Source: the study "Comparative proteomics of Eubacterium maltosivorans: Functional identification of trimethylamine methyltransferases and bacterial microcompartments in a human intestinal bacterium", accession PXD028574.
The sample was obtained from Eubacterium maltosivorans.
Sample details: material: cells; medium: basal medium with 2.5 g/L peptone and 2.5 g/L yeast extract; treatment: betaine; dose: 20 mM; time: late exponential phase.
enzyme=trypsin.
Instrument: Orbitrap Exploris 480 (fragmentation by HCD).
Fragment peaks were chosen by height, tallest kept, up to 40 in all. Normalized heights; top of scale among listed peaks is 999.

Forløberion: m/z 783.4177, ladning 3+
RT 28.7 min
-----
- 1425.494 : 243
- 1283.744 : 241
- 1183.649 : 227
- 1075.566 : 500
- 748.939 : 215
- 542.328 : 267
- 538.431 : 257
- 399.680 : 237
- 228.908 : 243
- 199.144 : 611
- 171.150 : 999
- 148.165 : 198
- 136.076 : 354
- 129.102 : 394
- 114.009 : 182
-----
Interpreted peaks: 542.328: y5+, 1183.649: y11+, 748.939: y14++ +TIV, 1075.566: y19++, 199.144: b2+ +VV, 171.150: a2+, 136.076: imm Y
Leading candidate: VVEEYTMTIVDGKVIEPVKQA
How sure: 0.60
Alternative assignments: nothing close
Measured neutral mass: 2347.231 Da